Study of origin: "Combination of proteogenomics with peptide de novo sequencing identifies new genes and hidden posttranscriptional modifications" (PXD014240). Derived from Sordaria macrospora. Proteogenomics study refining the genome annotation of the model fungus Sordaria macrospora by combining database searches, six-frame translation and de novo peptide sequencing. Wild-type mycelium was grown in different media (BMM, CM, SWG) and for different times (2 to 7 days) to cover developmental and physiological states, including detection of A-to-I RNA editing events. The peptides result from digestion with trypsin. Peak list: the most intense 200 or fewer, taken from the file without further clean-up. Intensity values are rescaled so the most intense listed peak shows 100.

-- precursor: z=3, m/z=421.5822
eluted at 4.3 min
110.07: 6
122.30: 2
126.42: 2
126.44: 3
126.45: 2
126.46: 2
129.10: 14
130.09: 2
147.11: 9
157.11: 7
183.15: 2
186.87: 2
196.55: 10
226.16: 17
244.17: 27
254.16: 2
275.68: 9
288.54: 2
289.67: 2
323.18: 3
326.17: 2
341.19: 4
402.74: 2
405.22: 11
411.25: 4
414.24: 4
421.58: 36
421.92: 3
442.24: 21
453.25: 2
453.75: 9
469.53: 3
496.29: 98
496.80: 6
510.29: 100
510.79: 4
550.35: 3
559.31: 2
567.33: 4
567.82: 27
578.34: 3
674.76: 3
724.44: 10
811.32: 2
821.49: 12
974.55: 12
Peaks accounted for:
147.11	y1
244.17	y2
724.44	y7
821.49	y8
411.25	y8²⁺
254.16	b2
341.19	b3
442.24	b4
405.22	b8²⁺
453.75	b9²⁺
510.29	b10²⁺
129.10	y1-H2O
130.09	y1-NH3
226.16	y2-H2O
402.74	y8-NH3²⁺
496.29	y10-H2O²⁺
323.18	b3-H2O
414.24	a4
421.58	parent³⁺
578.34	int PGGRPI
421.92	parent³⁺ isotope
496.80	y10-H2O²⁺ isotope
510.79	b10²⁺ isotope
Sequence: RPSTPGGRPIPK (prob. 99%)
Modified residues: none | Calculated mass: 1261.7255 Da | Intensity explained: 78% | Bond coverage: 8 of 11 | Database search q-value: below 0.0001 | Precursor neutral mass: 1261.725 Da | Residues the ladder does not order: R1-P2, G6-R8